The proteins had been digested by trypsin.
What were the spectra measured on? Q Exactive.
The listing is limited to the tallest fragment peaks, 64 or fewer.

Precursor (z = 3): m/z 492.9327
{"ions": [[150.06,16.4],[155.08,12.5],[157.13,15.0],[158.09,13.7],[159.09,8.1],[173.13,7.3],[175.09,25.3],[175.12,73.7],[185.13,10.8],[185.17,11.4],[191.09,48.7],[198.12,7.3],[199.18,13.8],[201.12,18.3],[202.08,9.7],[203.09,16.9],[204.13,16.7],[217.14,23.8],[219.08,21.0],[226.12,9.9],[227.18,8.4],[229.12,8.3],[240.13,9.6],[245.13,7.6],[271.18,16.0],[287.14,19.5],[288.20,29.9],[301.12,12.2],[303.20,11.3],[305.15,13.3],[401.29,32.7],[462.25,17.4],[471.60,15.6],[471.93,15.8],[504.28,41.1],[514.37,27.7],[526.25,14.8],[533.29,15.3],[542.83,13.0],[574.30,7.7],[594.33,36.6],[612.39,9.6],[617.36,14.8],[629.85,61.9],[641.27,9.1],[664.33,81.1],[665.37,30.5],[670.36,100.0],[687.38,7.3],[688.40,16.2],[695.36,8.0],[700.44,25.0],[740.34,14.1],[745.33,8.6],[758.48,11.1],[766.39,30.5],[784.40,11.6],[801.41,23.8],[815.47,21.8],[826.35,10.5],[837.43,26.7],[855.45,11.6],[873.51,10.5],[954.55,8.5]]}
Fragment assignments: 175.12 [y(1)] | 288.20 [y(2)] | 401.29 [y(3)] | 514.37 [y(4)] | 700.44 [y(6)] | 815.47 [y(7)] | 542.83 [y(9)^2] | 594.33 [y(10)^2] | 629.85 [y(11)^2] | 665.37 [y(12)^2] | 219.08 [b(2)] | 158.09 [y(1)-NH3] | 271.18 [y(2)-NH3] | 155.08 [b(2)-CH4SO] | 226.12 [b(3)-CH4SO] | 191.09 [a(2)] | 471.60 [prec-CH4SO^3] | 471.93 [prec-CH4SO^3 isotope]
Candidate: M[+15.9949]AACLRDGEIILR
P(correct): 99%
Other possibilities: n/a
Explained intensity: 39%
Bonds covered: 10 of 12
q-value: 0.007
Order not fixed by the main ion series: L5-R6, G8-E9